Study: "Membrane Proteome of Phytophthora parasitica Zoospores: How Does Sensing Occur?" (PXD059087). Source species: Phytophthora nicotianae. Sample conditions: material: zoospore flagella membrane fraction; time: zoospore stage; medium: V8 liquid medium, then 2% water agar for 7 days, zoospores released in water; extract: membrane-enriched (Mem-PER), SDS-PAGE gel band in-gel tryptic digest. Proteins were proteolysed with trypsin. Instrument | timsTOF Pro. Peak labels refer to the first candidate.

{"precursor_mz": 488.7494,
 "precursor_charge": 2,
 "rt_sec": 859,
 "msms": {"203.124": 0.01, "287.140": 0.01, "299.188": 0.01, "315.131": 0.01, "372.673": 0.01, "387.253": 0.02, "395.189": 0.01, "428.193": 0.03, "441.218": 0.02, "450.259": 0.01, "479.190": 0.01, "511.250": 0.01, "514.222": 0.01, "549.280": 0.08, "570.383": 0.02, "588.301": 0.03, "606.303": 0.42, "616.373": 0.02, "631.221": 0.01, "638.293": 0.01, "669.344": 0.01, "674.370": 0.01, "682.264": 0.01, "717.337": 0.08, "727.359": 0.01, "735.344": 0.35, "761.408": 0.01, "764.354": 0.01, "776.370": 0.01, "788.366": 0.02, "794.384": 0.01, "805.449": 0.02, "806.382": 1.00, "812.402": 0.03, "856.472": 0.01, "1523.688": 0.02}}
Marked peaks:
y4: 549.280
y5 +G: 606.303
y6 +E: 735.344
y7 +A: 806.382
y6-H2O: 717.337
y7-H2O: 788.366
b6-H2O: 511.250
Proposed peptide: GIAEGTWSR 0.99
Chemical formula: C42H65N13O14 | Calculated monoisotopic mass: 975.4774 Da | Precursor error: +7.0 ppm | Bond coverage: 4 of 8 | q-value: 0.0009 | Precursor neutral mass: 975.484 Da